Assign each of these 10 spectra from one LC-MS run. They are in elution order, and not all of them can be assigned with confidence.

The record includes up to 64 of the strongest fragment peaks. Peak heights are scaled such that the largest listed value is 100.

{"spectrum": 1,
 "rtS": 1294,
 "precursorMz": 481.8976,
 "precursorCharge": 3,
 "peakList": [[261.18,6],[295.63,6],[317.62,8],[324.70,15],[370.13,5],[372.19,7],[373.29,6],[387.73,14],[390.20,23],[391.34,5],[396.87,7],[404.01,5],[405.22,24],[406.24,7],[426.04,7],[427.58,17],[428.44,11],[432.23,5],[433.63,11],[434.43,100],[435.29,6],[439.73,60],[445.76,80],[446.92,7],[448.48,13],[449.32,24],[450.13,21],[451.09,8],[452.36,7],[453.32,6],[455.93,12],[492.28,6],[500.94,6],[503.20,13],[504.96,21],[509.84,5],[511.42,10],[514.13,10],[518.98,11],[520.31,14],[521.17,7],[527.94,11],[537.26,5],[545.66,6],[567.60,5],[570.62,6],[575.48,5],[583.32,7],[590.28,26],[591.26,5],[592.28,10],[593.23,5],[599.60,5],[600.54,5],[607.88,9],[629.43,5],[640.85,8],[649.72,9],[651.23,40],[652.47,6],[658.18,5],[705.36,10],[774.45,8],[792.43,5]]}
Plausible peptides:
#1 KYISC[Carbamidomethyl]SDSLENK (confident, 99%)
Calculated mass: 1442.6711 Da; Precursor error: -0.1 ppm; Cleavages seen: 8 of 11; Observed mass: 1442.671 Da
Annotated peaks:
y2	261.18
b6(2+)	370.13
y3-18	372.19
y3	390.20
y3 iso1	391.34
b3	405.22
b3 iso1	406.24
b7(2+)	427.58
b4	492.28
y4	503.20
y9(2+)	520.31
b9(2+)	527.94
y5	590.28
y5 iso1	591.26
b10(2+)	592.28
y6	705.36
y7	792.43

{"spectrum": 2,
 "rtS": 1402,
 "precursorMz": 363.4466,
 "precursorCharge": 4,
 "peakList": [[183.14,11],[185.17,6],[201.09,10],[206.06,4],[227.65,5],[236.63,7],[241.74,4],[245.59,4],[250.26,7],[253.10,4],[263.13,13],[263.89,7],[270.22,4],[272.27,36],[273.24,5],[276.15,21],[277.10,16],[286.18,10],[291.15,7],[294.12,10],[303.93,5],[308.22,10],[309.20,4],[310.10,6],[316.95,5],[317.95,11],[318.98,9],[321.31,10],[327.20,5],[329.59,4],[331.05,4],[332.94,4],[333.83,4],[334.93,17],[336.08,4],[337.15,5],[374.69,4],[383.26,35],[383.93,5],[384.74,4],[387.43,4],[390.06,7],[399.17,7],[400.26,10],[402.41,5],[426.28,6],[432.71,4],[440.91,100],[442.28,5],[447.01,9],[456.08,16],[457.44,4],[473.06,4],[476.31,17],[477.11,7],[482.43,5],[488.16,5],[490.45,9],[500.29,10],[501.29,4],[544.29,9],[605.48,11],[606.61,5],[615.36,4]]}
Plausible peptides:
#1 IRETADFKVDTR (confident, 98%)
Calculated mass: 1449.7576 Da; Precursor error: -0.2 ppm; Cleavages seen: 7 of 11; From protein: Filamin B (FLNB, A0A1D5NYG3); Observed mass: 1449.757 Da
Annotated peaks:
b2	270.22
y2	276.15
b5(2+)	286.18
y8(3+)	317.95
y6(2+)	383.26
b3	399.17
y7(2+)	440.91
y8(2+)	476.31
y4	490.45
b4	500.29
b4 iso1	501.29

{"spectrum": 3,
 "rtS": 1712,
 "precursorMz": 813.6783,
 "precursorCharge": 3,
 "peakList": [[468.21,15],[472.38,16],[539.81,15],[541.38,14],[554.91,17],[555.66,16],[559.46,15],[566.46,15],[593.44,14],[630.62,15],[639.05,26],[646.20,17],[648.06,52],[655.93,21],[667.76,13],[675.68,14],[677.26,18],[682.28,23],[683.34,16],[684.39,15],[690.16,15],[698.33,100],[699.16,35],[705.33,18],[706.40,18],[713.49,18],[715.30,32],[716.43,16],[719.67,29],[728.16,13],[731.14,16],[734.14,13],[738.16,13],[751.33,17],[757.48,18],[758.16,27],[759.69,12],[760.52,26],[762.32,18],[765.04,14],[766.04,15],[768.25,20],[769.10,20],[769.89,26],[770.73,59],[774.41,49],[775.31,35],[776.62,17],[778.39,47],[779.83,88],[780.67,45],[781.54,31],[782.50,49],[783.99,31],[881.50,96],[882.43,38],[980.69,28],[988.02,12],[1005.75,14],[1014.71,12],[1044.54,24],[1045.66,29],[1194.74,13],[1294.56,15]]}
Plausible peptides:
#1 KEC[Carbamidomethyl]HC[Carbamidomethyl]TYEGETYAPGTSFSSK (fairly confident, 90%)
Calculated mass: 2438.0155 Da; Precursor error: -1.0 ppm; Cleavages seen: 9 of 20; From protein: VWFD domain-containing protein (MUC5ACL, A0A8V0ZTK4); Observed mass: 2438.013 Da
Annotated peaks:
y4	468.21
b8(2+)	554.91
b10(2+)	648.06
b11(2+)	698.33
y7	713.49
b5	715.30
b5 iso1	716.43
y19(3+)	728.16
y14(2+)	731.14
b12(2+)	779.83
y9	881.50
y9 iso1	882.43
y10	1044.54
b10	1294.56

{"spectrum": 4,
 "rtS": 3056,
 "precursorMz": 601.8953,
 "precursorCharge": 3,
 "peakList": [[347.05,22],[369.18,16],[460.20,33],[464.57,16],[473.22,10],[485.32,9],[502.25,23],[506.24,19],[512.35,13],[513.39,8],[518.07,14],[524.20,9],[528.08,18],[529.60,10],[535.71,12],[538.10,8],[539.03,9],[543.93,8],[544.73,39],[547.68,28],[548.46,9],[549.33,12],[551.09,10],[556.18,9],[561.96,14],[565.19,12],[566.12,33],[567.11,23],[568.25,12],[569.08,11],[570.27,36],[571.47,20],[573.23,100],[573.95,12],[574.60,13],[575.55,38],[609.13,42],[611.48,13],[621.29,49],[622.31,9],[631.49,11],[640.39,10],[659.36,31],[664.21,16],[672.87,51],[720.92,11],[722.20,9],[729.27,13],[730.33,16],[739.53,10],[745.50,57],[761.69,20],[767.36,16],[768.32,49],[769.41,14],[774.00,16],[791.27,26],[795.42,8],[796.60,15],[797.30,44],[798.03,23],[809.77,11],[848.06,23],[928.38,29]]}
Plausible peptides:
#1 DAC[Carbamidomethyl]LQAGC[Carbamidomethyl]C[Carbamidomethyl]FDDTDR (confident, 99%)
Calculated mass: 1802.6658 Da; Precursor error: -1.0 ppm; Cleavages seen: 9 of 14; From protein: Zona pellucida glycoprotein 1 (ZP1, A0A8V0Z7G6); Observed mass: 1802.664 Da
Annotated peaks:
b3	347.05
b4	460.20
y4	506.24
y8(2+)	544.73
b5-18	570.27
y9(2+)	573.23
y10(2+)	609.13
y5	621.29
y5 iso1	622.31
b6	659.36
y11(2+)	672.87
y12(2+)	729.27
y6	768.32
y6 iso1	769.41
y7	928.38

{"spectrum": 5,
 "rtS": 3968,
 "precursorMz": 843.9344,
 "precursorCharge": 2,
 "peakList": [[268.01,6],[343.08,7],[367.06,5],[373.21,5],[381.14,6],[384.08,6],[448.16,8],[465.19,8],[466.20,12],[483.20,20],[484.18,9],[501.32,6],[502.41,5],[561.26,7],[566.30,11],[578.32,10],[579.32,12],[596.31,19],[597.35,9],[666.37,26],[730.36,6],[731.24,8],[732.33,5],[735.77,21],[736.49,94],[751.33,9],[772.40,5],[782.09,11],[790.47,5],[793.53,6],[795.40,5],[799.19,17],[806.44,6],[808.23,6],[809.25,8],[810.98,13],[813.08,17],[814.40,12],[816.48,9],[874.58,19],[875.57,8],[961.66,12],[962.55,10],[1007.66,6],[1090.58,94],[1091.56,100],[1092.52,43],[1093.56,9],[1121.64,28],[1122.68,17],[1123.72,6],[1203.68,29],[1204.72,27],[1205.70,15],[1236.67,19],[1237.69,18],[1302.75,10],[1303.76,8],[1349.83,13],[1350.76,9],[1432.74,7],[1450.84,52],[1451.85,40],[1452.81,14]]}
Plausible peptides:
#1 HVTIDC[Carbamidomethyl]SPYLQVVR (confident, 99%)
Calculated mass: 1685.8559 Da; Precursor error: -1.0 ppm; Cleavages seen: 8 of 13; From protein: Ovoinhibitor (SPINK5, P10184); Observed mass: 1685.854 Da
Annotated peaks:
y3	373.21
y4	501.32
y9(2+)	561.26
b5	566.30
y11-18(2+)	666.37
b7-18	795.40
y7	874.58
y7 iso1	875.57
y8	961.66
y9	1121.64
y9 iso1	1122.68
y10	1236.67
y10 iso1	1237.69
y11	1349.83
y11 iso1	1350.76
y12-18	1432.74
y12	1450.84
y12 iso1	1451.85

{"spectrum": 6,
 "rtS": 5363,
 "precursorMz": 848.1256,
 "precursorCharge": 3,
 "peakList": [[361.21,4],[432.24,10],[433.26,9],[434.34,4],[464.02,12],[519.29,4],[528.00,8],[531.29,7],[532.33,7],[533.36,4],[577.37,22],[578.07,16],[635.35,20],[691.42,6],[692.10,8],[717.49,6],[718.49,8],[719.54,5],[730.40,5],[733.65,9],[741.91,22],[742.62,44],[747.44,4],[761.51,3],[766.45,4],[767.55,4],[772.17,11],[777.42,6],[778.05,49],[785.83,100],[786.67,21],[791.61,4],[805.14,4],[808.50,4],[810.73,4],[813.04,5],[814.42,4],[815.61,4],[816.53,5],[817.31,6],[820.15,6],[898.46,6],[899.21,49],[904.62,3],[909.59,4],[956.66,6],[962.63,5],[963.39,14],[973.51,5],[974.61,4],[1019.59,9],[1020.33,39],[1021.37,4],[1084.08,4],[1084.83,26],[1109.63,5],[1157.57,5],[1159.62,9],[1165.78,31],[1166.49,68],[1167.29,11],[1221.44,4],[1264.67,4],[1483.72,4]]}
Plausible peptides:
#1 LVYENQLISTIDVQPGPRGSVTR (confident, 99%)
Calculated mass: 2541.3551 Da; Precursor error: -0.1 ppm; Cleavages seen: 13 of 22; From protein: Zona pellucida glycoprotein 1 (ZP1, A0A8V0Z7G6); Observed mass: 2541.355 Da
Annotated peaks:
y9(2+)	464.02
y5	519.29
y10(2+)	528.00
y11(2+)	577.37
y13(2+)	691.42
b6-17	730.40
y14(2+)	741.91
b6	747.44
y15(2+)	785.83
y17(2+)	898.46
y9-17	909.59
y18(2+)	962.63
b8	973.51
b8 iso1	974.61
y19(2+)	1019.59
y20(2+)	1084.08
b20(2+)	1084.83
y21(2+)	1165.78

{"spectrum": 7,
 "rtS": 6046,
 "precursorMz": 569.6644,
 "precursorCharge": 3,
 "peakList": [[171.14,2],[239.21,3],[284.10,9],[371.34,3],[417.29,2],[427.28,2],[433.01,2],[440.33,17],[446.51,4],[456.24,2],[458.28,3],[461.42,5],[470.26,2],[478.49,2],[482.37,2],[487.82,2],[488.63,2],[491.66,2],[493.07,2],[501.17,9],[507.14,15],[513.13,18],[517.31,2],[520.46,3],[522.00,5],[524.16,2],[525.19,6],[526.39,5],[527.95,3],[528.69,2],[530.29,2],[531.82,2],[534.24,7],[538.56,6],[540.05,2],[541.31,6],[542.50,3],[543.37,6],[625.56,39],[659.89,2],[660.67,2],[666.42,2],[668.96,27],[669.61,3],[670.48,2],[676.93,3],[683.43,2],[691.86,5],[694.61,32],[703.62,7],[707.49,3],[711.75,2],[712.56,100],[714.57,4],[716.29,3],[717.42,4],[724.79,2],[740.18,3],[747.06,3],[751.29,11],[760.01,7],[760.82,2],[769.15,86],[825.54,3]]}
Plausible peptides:
#1 GLLSSPTIITGLHLER (confident, 99%)
Calculated mass: 1705.9727 Da; Precursor error: -0.8 ppm; Cleavages seen: 5 of 15; Observed mass: 1705.971 Da
Annotated peaks:
b2	171.14
b3	284.10
b4	371.34
y3	417.29
b5-18	440.33
b5	458.28
y14-18(3+)	507.14
y14(3+)	513.13
y11(2+)	625.56
y12(2+)	668.96
y13(2+)	712.56
b8-18	751.29
y14(2+)	769.15

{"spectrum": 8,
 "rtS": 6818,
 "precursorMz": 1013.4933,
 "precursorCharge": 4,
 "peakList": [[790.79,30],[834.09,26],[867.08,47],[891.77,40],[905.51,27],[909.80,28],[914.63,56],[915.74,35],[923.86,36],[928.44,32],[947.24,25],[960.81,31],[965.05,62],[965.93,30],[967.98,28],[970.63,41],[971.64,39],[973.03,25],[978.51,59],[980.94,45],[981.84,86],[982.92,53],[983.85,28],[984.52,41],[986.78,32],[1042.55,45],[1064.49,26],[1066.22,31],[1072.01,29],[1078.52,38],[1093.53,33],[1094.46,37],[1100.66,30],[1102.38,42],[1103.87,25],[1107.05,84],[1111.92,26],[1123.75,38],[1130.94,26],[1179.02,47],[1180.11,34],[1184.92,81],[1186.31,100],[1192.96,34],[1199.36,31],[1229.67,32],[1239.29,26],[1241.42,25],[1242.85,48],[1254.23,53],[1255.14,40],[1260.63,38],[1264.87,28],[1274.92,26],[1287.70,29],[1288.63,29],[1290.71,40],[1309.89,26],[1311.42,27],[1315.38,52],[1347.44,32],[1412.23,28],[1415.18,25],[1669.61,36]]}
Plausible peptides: none found
Observed mass: 4049.944 Da

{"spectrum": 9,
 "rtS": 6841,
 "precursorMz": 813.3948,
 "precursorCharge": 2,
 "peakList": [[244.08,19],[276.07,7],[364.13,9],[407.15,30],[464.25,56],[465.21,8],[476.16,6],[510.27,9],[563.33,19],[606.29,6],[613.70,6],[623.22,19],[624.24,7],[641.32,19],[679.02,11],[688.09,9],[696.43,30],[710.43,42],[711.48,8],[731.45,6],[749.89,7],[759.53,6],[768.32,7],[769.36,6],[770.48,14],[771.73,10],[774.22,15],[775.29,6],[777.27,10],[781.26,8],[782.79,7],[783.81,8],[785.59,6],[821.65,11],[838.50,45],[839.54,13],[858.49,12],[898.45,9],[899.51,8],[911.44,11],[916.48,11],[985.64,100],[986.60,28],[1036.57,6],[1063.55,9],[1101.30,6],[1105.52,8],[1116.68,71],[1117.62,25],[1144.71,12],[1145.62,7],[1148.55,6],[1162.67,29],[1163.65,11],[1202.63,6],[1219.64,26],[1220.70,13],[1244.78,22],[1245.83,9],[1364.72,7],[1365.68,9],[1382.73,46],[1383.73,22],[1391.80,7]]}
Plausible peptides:
#1 FSFQMFQFVGYPK (confident, 99%)
Calculated mass: 1624.7748 Da; Precursor error: +0.1 ppm; Cleavages seen: 10 of 12; Observed mass: 1624.775 Da
Annotated peaks:
y2	244.08
b3-18	364.13
y3	407.15
y4	464.25
y4 iso1	465.21
b4	510.27
y5	563.33
b5-18	623.22
b5	641.32
y11(2+)	696.43
y6	710.43
y6 iso1	711.48
b6-18	770.48
y7	838.50
y7 iso1	839.54
b7-18	898.45
b7	916.48
y8	985.64
y8 iso1	986.60
b8	1063.55
y9	1116.68
y9 iso1	1117.62
b9-18	1144.71
b9	1162.67
b9 iso1	1163.65
b10-17	1202.63
b10	1219.64
b10 iso1	1220.70
y10	1244.78
y10 iso1	1245.83
b11-18	1364.72
b11-17	1365.68
b11	1382.73
b11 iso1	1383.73
y11	1391.80

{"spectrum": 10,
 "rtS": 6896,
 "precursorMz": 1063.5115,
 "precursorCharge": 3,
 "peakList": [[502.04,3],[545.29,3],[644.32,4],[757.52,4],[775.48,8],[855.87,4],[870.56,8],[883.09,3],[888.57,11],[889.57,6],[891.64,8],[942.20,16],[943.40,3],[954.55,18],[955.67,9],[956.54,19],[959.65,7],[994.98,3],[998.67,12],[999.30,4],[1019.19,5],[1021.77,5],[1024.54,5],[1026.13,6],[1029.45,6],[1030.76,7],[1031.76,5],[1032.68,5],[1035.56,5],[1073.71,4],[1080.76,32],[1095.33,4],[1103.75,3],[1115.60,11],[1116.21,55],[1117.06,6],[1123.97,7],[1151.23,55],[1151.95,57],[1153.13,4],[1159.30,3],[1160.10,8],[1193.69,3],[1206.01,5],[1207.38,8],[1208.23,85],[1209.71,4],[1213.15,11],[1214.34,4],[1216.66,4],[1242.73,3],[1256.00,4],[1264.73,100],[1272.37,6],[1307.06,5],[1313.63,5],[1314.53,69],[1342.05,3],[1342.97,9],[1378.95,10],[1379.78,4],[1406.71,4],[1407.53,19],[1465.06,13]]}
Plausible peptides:
#1 GGM[Oxidation]DGEVLLAAYITAAYMERGDTPESTVVR (fairly confident, 90%)
Calculated mass: 3187.5166 Da; Precursor error: -1.2 ppm; Cleavages seen: 7 of 29; From protein: Alpha-2-macroglobulin like 1 (A2ML1, A0A8V0ZQ48); Observed mass: 3187.513 Da
Annotated peaks:
b6-18	545.29
b7-18	644.32
b8 or b16(2+)	775.48
y8 or b9	888.57
y16(2+)	891.64
y17(2+)	942.20
b10	959.65
y18(2+)	998.67
b11	1030.76
b11 iso1	1031.76
y20(2+)	1115.60
y21(2+) or b22(2+)	1151.23
b12	1193.69
y11	1216.66
y26(2+)	1406.71

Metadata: The origin of the sample is Gallus gallus. Sample conditions: strain: Lohmann Tradition laying hens; material: egg vitelline membrane; time: 28 days storage; treatment: storage at 4 °C. Digestion: trypsin. MS/MS acquired on LTQ Orbitrap Velos. The fragment scans are low resolution (about ±0.5 m/z).